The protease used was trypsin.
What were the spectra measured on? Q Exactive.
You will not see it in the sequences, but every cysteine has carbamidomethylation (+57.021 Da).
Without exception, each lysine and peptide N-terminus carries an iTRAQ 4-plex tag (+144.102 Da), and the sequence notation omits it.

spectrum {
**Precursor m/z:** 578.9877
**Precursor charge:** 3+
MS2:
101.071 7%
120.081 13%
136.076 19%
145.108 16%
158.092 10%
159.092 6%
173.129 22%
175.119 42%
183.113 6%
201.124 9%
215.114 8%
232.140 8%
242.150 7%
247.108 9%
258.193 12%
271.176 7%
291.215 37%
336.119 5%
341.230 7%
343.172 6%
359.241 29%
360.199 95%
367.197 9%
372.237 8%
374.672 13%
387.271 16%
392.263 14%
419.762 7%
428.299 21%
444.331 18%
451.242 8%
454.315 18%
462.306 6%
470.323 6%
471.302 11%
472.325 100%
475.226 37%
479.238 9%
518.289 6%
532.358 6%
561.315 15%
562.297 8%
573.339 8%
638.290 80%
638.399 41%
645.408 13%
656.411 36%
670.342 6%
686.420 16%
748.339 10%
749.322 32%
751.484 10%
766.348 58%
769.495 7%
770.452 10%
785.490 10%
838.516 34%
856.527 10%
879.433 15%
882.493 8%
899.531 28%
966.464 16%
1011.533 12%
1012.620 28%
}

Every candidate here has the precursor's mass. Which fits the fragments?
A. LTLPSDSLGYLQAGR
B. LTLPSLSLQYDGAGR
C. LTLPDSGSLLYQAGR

Option B, LTLPSLSLQYDGAGR. b and y ions matched: 6 for A, 14 for B and 5 for C.

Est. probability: 99%
Peak annotations:
101.071: imm. Q
136.076: imm. Y
145.108: tag ion
158.092: y1-NH3
173.129: SL-CO internal
175.119: y1
183.113: SL-H2O internal
201.124: SL internal
215.114: y2-NH3
232.140: y2
242.150: LQ internal
258.193: b1
336.119: YDG internal
341.230: b2-H2O
343.172: y4-NH3
359.241: b2
360.199: y4
374.672: y7-H2O^2+
444.331: a3
454.315: b3-H2O
472.325: b3
475.226: y5
638.290: y6
638.399: b5-H2O
656.411: b5
748.339: y7-H2O
749.322: y7-NH3
751.484: b6-H2O
766.348: y7
769.495: b6
838.516: b7-H2O
856.527: b7
879.433: y8
966.464: y9